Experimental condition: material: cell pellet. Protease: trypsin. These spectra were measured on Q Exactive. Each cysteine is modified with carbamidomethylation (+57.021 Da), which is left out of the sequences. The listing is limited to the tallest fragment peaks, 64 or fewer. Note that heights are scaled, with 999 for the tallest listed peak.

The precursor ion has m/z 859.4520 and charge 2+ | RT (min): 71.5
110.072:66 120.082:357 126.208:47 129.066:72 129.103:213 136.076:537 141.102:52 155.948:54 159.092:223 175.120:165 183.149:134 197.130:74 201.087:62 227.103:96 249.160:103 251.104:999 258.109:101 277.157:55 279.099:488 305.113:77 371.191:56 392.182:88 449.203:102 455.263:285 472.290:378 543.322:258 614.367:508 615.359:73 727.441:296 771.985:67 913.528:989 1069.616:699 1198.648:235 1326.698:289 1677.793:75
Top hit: DYLGAEGVWIAAPLSR (0.99)
PTMs: none | Chemical formula: C79H120N20O23 | Precursor error: +3.4 ppm | Intensity explained: 83% | Neutral mass: 1716.889 Da | Stretches of unproven order: D1-Y2, G7-V8, P13-S15
Ions assigned: 129.066 (int GA), 136.076 (imm(Y)), 159.092 (imm(W)), 175.120 (y1), 201.087 (int AE), 249.160 (int YL-CO), 251.104 (a2), 258.109 (int GAE), 277.157 (int YL), 279.099 (b2), 371.191 (int LGAE), 392.182 (b3), 449.203 (b4), 455.263 (y4-NH3), 472.290 (y4), 543.322 (y5), 614.367 (y6), 727.441 (y7), 913.528 (y8), 1069.616 (y10), 1198.648 (y11), 1326.698 (y13)